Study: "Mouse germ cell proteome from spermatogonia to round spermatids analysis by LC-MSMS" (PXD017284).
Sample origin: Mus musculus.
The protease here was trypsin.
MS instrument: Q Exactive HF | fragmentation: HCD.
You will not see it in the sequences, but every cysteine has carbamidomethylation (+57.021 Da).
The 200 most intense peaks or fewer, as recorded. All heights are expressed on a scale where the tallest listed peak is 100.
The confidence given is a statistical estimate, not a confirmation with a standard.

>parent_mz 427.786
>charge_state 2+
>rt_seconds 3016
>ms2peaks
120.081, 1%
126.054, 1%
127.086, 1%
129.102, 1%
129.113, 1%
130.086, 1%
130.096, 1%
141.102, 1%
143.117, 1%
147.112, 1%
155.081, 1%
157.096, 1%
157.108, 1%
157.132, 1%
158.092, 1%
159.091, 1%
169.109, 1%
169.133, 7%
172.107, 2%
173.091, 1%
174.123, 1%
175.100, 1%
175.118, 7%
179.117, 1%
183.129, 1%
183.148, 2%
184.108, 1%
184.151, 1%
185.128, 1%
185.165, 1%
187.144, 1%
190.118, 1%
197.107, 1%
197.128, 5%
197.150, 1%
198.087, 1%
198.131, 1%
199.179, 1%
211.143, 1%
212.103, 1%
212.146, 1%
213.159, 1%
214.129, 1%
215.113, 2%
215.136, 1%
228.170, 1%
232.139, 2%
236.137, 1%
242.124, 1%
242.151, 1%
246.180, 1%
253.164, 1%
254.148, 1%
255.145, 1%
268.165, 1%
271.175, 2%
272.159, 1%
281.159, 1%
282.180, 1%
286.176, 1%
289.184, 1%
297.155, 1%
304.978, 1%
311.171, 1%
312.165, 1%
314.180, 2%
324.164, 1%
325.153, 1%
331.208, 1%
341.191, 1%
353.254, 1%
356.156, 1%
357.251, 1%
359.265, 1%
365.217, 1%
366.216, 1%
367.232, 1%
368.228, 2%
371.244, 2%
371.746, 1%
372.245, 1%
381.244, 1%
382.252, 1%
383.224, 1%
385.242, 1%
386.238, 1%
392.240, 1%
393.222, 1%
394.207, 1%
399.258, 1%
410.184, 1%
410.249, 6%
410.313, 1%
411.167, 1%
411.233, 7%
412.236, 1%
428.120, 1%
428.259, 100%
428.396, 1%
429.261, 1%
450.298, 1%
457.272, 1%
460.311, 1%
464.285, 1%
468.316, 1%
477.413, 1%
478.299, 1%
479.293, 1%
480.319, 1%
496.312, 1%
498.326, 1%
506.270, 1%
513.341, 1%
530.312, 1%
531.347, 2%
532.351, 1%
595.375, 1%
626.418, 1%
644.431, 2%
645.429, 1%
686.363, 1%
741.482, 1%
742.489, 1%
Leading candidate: LPLATIVK
Posterior probability: 0.99
PTMs: none
Molecular formula: C41H75N9O10
Calculated mass: 853.5637 Da
Matched intensity: 9%
Bonds covered: 7 of 7
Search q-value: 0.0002
Source protein: Metastasis-associated protein MTA2 (Mta2, Q9R190)
Protein's organism: Mus musculus
Residues whose order the peaks leave open: none
Marked peaks: 129.102 (y1-H2O+); 130.086 (y1-NH3+); 147.112 (y1+); 183.148 (a2+); 184.151 (a2+ isotope); 211.143 (b2+); 212.146 (b2+ isotope); 228.170 (y2-H2O+); 246.180 (y2+); 359.265 (y3+); 371.244 (y7++); 371.746 (y7++ isotope); 372.245 (y7++ 2nd isotope); 460.311 (y4+); 468.316 (a5+); 478.299 (b5-H2O+); 496.312 (b5+); 513.341 (y5-H2O+); 531.347 (y5+); 532.351 (y5+ isotope); 626.418 (y6-H2O+); 644.431 (y6+); 645.429 (y6+ isotope); 741.482 (y7+); 742.489 (y7+ isotope)